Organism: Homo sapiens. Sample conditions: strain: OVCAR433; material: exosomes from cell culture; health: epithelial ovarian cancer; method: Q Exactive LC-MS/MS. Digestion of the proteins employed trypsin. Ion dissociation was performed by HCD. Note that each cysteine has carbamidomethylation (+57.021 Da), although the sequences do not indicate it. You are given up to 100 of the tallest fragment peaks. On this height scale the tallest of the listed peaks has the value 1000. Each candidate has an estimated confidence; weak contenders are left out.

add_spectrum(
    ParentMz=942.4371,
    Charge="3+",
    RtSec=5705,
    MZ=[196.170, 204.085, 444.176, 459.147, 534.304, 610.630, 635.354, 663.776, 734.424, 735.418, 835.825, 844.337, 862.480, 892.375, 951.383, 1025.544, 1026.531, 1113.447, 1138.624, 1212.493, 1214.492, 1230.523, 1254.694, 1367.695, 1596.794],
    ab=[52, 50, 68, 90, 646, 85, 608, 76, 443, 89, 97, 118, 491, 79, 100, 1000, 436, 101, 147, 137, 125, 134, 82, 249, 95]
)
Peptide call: QATAHCPN[+0.9840]SYVNNNDIYQVTPVYR
Probability correct: 0.55
Alternatives: Q[+0.9840]ATAHCPNSYVNNNDIYQVTPVYR, probability 0.30
These differ only in where the modification sits.
Ions assigned for the first candidate:
  534.304 y4+
  635.354 y5+
  663.776 b12-H2O++
  734.424 y6+
  835.825 b15-NH3++
  844.337 b15++
  862.480 y7+
  892.375 b16-NH3++
  1025.544 y8+
  1113.447 b10-H2O+
  1138.624 y9+
  1230.523 b11+
  1367.695 y11+